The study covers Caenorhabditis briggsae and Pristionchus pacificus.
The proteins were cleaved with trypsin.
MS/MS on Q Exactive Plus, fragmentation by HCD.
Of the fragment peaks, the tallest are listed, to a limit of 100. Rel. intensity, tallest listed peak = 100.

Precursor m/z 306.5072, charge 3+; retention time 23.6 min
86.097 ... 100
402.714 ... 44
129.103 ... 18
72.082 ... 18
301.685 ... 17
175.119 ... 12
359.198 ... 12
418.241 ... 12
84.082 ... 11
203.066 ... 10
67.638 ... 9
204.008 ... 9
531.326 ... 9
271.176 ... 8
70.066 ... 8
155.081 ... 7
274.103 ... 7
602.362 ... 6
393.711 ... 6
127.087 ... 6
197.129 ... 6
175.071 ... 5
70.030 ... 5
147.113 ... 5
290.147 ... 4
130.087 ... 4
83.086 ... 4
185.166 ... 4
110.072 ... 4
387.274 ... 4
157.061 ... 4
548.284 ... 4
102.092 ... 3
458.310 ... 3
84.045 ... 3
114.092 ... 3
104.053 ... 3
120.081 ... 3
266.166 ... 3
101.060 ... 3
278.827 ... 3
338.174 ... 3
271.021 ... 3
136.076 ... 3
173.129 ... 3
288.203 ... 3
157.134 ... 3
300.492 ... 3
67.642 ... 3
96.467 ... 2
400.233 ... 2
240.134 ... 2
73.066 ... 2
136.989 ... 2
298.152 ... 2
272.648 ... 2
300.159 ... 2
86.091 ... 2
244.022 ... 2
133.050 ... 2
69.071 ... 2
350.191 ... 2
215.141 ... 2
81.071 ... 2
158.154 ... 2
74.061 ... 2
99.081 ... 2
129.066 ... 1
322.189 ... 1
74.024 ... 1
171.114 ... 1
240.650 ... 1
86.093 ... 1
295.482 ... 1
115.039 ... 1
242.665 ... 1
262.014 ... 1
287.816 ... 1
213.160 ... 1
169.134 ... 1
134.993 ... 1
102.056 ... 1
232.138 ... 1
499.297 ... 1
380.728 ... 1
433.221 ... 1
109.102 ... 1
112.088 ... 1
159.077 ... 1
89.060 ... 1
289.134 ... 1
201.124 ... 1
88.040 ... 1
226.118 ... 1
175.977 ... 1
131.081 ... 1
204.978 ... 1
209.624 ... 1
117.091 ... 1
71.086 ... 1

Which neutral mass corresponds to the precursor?
916.500 Da, the result of (m/z minus 1.00728) times 3.

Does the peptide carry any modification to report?
No modification to report.

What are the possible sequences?
LSDALKDR [firm]

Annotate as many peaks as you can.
{"86.097": "immonium L/I", "402.714": "y_7 2+", "301.685": "y_5 2+", "175.119": "y_1", "359.198": "y_6 2+", "418.241": "y_3", "84.082": "immonium K-NH3", "203.066": "SD internal", "531.326": "y_4", "274.103": "SDA internal", "602.362": "y_5", "393.711": "y_7-H2O 2+", "175.071": "SD-CO internal", "290.147": "y_2", "266.166": "y_4 2+", "173.129": "a_2", "400.233": "y_3-H2O", "350.191": "y_6-H2O 2+", "112.088": "immonium R-NH3", "201.124": "b_2", "88.040": "immonium D", "209.624": "y_3 2+"}

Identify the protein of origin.
LIM domain-containing protein (WBGene00114092, A0A2A6CFX4, Pristionchus pacificus), residues 331 to 338.